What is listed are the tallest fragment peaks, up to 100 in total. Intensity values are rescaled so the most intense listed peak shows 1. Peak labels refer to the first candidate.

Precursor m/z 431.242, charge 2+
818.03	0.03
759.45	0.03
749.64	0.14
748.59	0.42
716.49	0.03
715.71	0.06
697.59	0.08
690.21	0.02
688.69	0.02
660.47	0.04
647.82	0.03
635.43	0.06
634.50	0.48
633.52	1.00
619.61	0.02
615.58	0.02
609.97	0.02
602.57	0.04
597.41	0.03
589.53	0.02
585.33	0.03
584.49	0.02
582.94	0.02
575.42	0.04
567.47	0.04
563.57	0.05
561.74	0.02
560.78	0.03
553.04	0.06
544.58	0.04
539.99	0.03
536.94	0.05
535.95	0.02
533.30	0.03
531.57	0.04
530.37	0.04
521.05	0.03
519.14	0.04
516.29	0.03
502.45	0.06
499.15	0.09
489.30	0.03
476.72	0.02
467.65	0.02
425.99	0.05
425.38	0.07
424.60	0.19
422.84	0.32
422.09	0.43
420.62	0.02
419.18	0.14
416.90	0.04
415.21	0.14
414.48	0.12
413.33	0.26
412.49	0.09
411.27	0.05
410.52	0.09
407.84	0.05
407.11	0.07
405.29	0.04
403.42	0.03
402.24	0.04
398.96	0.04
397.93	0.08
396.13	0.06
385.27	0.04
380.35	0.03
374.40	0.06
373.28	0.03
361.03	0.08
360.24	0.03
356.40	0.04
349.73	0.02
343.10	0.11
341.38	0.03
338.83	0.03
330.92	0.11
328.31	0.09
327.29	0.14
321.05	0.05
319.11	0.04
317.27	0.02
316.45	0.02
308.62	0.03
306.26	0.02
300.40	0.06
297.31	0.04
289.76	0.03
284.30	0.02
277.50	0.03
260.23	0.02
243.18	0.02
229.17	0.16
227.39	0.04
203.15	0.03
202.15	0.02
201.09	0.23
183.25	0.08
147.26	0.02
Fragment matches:
147.26  y1 +K
260.23  y2 +L
502.45  y4 +EL
633.52  y5 +M
748.59  y6 +D
229.17  b2 +LD
360.24  b3 +M
489.30  b4 +E
201.09  a2
422.09  parent-H2O²⁺
634.50  y5 iso1
749.64  y6 iso1
Ranking:
1) LDMELLK (probable)
Modifications: none
Calculated monoisotopic mass: 860.4677 Da
Share of listed intensity explained: 39%
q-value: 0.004
Precursor neutral mass: 860.469 Da

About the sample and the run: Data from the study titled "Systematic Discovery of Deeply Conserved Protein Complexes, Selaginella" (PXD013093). The sample was sourced from Selaginella moellendorffii. Recorded for this sample: run type: fraction series; material: green tissue; extract: native protein extract, size exclusion chromatography; fraction: SEC fraction 12. Digestion enzyme: trypsin. The measurements were made on Orbitrap Fusion Lumos. MS2 resolution: low (0.5 m/z tolerance).